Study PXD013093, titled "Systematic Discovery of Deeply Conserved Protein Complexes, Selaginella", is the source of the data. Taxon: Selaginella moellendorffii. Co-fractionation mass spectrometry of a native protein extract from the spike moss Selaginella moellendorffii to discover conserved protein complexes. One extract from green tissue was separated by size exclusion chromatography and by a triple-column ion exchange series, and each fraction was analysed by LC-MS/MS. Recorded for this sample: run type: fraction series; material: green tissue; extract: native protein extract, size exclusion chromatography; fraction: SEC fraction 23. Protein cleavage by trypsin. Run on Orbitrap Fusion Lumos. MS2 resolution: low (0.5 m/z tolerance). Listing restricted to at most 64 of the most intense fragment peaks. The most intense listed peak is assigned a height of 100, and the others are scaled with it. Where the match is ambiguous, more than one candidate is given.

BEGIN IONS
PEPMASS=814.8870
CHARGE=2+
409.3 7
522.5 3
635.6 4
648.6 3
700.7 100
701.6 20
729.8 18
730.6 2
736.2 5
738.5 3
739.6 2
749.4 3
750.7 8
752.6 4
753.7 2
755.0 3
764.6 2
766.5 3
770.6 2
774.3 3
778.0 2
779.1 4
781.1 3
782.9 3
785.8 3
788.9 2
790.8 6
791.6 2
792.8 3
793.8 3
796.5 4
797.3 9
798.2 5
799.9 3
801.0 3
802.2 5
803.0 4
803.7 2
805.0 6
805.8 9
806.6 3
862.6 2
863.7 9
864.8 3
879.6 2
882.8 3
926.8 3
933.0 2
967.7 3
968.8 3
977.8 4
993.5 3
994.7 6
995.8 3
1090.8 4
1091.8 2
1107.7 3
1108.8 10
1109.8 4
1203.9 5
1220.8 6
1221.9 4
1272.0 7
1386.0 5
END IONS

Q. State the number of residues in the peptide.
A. Residue count: 13.

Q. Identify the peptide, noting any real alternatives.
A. NENYNMLDLIAYR
ID confidence: 99%

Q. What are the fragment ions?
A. 409.3 is y(3), 522.5 is y(4), 635.6 is y(5), 738.5 is a(6), 750.7 is y(6), 766.5 is b(6), 805.8 is precursor-H2O++, 862.6 is b(7)-NH3, 863.7 is y(7), 864.8 is y(7) iso1, 879.6 is b(7), 1107.7 is b(9), 1108.8 is y(9), 1109.8 is y(9) iso1, 1220.8 is b(10), 1221.9 is b(10) iso1, 1386.0 is y(11)

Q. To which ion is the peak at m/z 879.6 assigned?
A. The peak at m/z 879.6 belongs to b(7), i.e. the first 7 residues (NENYNML), charge 1+.

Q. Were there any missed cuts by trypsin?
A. No missed sites.

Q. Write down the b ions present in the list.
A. b6, b7, b9 and b10.